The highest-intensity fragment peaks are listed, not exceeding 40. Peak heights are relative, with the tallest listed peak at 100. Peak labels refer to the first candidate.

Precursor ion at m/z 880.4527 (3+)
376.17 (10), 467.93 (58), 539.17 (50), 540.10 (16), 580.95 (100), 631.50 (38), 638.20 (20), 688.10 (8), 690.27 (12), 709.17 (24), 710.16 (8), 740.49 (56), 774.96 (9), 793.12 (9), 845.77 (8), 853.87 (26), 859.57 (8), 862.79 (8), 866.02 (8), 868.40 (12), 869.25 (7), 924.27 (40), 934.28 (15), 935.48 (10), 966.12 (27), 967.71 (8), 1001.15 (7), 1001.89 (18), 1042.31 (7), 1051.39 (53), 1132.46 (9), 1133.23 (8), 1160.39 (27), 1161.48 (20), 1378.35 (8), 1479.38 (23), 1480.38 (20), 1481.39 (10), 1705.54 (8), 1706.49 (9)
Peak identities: 376.17 (y1 +K(+229.16)) | 539.17 (y2 +Y) | 638.20 (y3 +V) | 709.17 (y4 +A) | 934.28 (y7 +PGA) | 467.93 (y7²⁺) | 1160.39 (y9 +PE) | 580.95 (y9²⁺) | 631.50 (y10²⁺ +T) | 924.27 (y15²⁺) | 967.71 (y16²⁺ +S) | 793.12 (b10) | 1378.35 (b15) | 1479.38 (b16 +T) | 740.49 (b16²⁺) | 1705.54 (b18 +PE) | 966.12 (b21²⁺ +PGA) | 1001.15 (b22²⁺ +A) | 1051.39 (b23²⁺ +V) | 1132.46 (b24²⁺ +Y) | 688.10 (b9-H2O) | 540.10 (y2+i) | 710.16 (y4+i) | 935.48 (y7+i) | 1161.48 (y9+i) | 1480.38 (b16+i) | 1706.49 (b18+i)
Candidates, best first:
- VSGGSGSSSSPFLDLTPEPGAAVYK(+229.16) | 0.90
Mods: a TMT 6/10/11-plex tag on K25
Chemical formula: C114[13C]4H184N27[15N]O40
Theoretical neutral mass: 2638.3329 Da
From protein: PH and SEC7 domain-containing protein 1 (Psd, Q5DTT2)
Position in protein: 735-759
Taxon: Mus musculus
Neutral mass: 2638.336 Da
Stretches of unproven order: V1-S9, P11-L15, P17-E18, P19-A21

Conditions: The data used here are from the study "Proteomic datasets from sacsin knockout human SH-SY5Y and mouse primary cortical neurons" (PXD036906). Organism of origin: Mus musculus. Protease used: trypsin. Which fragmentation method? CID. Fragments were measured at unit resolution, so match them within 0.5 m/z.